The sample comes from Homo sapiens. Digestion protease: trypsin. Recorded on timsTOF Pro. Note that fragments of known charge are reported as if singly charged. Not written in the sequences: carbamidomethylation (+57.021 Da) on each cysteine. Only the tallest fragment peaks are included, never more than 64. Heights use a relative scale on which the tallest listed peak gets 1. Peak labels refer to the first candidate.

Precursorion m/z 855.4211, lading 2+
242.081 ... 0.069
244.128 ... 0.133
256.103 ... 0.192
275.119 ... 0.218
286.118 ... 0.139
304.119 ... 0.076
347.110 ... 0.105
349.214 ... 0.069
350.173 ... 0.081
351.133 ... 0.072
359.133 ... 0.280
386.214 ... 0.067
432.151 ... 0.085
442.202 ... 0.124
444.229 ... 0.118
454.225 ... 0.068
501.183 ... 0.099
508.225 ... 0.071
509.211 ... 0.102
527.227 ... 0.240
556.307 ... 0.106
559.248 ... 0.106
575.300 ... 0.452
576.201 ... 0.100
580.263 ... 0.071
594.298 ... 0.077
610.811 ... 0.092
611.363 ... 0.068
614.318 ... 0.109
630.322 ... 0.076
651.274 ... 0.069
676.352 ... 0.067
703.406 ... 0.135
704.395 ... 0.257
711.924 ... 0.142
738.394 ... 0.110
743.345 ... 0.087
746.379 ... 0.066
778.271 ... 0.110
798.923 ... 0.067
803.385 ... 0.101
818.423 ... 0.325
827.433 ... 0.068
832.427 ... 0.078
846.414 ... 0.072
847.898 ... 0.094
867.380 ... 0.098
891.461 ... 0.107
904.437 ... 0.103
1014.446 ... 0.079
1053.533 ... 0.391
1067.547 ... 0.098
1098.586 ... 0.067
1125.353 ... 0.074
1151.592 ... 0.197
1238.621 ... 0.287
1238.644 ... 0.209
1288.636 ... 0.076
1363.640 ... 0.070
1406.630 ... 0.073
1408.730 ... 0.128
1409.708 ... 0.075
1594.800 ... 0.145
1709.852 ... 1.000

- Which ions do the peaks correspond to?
  349.214 y3 | 359.133 b3 | 559.248 b5 | 575.300 y5 | 610.811 y11-H2O++ | 676.352 y12++ | 703.406 y6 | 818.423 y7 | 846.414 precursor-H2O++ | 1151.592 y10 | 1238.621 y11 | 1408.730 y13 | 1594.800 y14

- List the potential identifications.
  N[Deamidated]WGLSVYADKPETTK (0.95)